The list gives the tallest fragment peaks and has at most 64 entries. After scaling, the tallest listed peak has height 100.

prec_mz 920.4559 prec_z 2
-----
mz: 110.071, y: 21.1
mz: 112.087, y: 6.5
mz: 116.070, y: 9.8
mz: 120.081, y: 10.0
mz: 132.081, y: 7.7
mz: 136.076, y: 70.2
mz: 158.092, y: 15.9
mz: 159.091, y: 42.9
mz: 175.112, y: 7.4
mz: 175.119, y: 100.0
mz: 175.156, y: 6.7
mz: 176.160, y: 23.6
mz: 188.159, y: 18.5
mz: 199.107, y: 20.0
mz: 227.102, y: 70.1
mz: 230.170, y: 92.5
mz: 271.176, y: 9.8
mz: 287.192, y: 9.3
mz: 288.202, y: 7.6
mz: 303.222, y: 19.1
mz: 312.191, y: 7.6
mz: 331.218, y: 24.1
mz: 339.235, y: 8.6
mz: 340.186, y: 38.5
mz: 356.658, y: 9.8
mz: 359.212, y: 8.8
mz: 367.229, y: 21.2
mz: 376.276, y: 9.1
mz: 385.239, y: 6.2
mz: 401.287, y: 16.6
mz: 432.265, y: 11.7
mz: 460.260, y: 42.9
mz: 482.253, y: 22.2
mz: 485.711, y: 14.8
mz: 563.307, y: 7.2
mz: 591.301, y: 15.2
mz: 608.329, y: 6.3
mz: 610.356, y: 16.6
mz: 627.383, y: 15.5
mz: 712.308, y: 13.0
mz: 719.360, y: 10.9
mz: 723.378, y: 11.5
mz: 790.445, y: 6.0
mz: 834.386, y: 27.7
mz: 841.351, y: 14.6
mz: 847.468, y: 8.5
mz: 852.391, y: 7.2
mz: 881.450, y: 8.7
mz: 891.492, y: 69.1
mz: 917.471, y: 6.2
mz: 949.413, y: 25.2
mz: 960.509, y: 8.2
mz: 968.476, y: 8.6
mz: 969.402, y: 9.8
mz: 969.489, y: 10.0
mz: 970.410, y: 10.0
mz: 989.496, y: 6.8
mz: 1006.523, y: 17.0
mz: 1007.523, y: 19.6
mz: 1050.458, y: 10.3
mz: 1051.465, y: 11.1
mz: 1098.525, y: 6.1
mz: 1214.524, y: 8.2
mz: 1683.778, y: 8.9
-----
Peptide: (+229.16)-TEMQDN(+0.98)TYPEILR
Confidence in the match: almost certain
Molecular formula: C76[13C]4H127N18[15N]O28S
Mass error: +2.7 ppm
Matched intensity: 66%
Bond coverage: 11 of 12
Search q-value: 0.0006
Protein match: ATP-dependent RNA helicase DHX15 (DHX15, O43143)
Residues: 492-504
Observed mass: 1838.897 Da
Residues the ladder does not order: P9-E10
Labelled peaks:
-----
mz: 110.071, y: 21.1, ann: none
mz: 112.087, y: 6.5, ann: imm. R-NH3
mz: 116.070, y: 9.8, ann: none
mz: 120.081, y: 10.0, ann: none
mz: 132.081, y: 7.7, ann: none
mz: 136.076, y: 70.2, ann: imm. Y
mz: 158.092, y: 15.9, ann: y1-NH3
mz: 159.091, y: 42.9, ann: none
mz: 175.112, y: 7.4, ann: none
mz: 175.119, y: 100.0, ann: y1
mz: 175.156, y: 6.7, ann: none
mz: 176.160, y: 23.6, ann: none
mz: 188.159, y: 18.5, ann: none
mz: 199.107, y: 20.0, ann: internal PE-CO
mz: 227.102, y: 70.1, ann: internal PE
mz: 230.170, y: 92.5, ann: tag ion
mz: 271.176, y: 9.8, ann: y2-NH3
mz: 287.192, y: 9.3, ann: none
mz: 288.202, y: 7.6, ann: y2
mz: 303.222, y: 19.1, ann: a1
mz: 312.191, y: 7.6, ann: none
mz: 331.218, y: 24.1, ann: b1
mz: 339.235, y: 8.6, ann: none
mz: 340.186, y: 38.5, ann: internal PEI
mz: 356.658, y: 9.8, ann: none
mz: 359.212, y: 8.8, ann: none
mz: 367.229, y: 21.2, ann: none
mz: 376.276, y: 9.1, ann: none
mz: 385.239, y: 6.2, ann: none
mz: 401.287, y: 16.6, ann: y3
mz: 432.265, y: 11.7, ann: a2
mz: 460.260, y: 42.9, ann: b2
mz: 482.253, y: 22.2, ann: none
mz: 485.711, y: 14.8, ann: none
mz: 563.307, y: 7.2, ann: a3
mz: 591.301, y: 15.2, ann: b3
mz: 608.329, y: 6.3, ann: none
mz: 610.356, y: 16.6, ann: y5-NH3
mz: 627.383, y: 15.5, ann: y5
mz: 712.308, y: 13.0, ann: none
mz: 719.360, y: 10.9, ann: b4
mz: 723.378, y: 11.5, ann: none
mz: 790.445, y: 6.0, ann: y6
mz: 834.386, y: 27.7, ann: b5
mz: 841.351, y: 14.6, ann: none
mz: 847.468, y: 8.5, ann: none
mz: 852.391, y: 7.2, ann: none
mz: 881.450, y: 8.7, ann: none
mz: 891.492, y: 69.1, ann: y7
mz: 917.471, y: 6.2, ann: none
mz: 949.413, y: 25.2, ann: b6
mz: 960.509, y: 8.2, ann: none
mz: 968.476, y: 8.6, ann: none
mz: 969.402, y: 9.8, ann: none
mz: 969.489, y: 10.0, ann: none
mz: 970.410, y: 10.0, ann: none
mz: 989.496, y: 6.8, ann: y8-NH3
mz: 1006.523, y: 17.0, ann: y8
mz: 1007.523, y: 19.6, ann: y8 isotope
mz: 1050.458, y: 10.3, ann: b7
mz: 1051.465, y: 11.1, ann: b7 isotope
mz: 1098.525, y: 6.1, ann: none
mz: 1214.524, y: 8.2, ann: none
mz: 1683.778, y: 8.9, ann: none
-----

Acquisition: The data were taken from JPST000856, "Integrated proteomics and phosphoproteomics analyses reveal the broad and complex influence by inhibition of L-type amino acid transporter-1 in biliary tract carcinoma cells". The material is from Homo sapiens. Recorded for this sample: strain: KKU-100; material: biliary tract cancer cells; extract: whole proteome. The digestion used trypsin. Mass spectrometer used: Q Exactive.